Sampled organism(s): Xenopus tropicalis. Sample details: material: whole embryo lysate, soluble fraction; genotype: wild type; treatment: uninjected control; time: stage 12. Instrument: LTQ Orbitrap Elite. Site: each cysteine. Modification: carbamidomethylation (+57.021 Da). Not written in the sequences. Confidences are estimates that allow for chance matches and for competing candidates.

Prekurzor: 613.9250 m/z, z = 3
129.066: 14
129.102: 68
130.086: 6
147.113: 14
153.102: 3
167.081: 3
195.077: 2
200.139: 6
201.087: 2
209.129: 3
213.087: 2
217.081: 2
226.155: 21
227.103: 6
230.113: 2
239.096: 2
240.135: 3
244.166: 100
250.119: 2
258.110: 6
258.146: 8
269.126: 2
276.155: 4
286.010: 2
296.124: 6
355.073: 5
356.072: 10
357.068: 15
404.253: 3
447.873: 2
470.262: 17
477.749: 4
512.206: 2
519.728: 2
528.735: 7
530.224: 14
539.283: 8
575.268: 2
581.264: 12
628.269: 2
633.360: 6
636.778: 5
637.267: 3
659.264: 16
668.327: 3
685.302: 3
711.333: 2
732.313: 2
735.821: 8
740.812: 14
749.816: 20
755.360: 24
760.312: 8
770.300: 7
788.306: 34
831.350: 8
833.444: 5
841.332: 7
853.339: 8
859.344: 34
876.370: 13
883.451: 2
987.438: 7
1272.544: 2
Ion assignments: 147.113: y1 | 244.166: y2 | 470.262: y4 | 853.339: y7 | 530.224: b4 | 659.264: b5 | 788.306: b6 | 859.344: b7 | 987.438: b8 | 129.102: y1-H2O | 130.086: y1-NH3 | 226.155: y2-H2O | 539.283: y5-H3PO4 | 668.327: y6-H3PO4 | 755.360: y7-H3PO4 | 883.451: y8-H3PO4 | 477.749: y9-H3PO4^2+ | 269.126: b2-NH3 | 512.206: b4-H2O | 770.300: b6-H2O | 841.332: b7-H2O | 528.735: b9-H2O^2+ | 1272.544: b11-H3PO4 | 685.302: b12-H3PO4^2+ | 749.816: b13-H3PO4^2+ | 760.312: a6 | 831.350: a7 | 581.264: parent-H3PO4^3+ | 200.139: internal-AK | 201.087: internal-EA | 217.081: internal-SE | 227.103: internal-PE
Best hit: EREDEEAKSES(+79.97)PEPK (good); or EREDEEAKS(+79.97)ESPEPK (speculative)
The doubt is over which residue is modified.
Formula: C71H115N20O35P
Matched intensity: 74%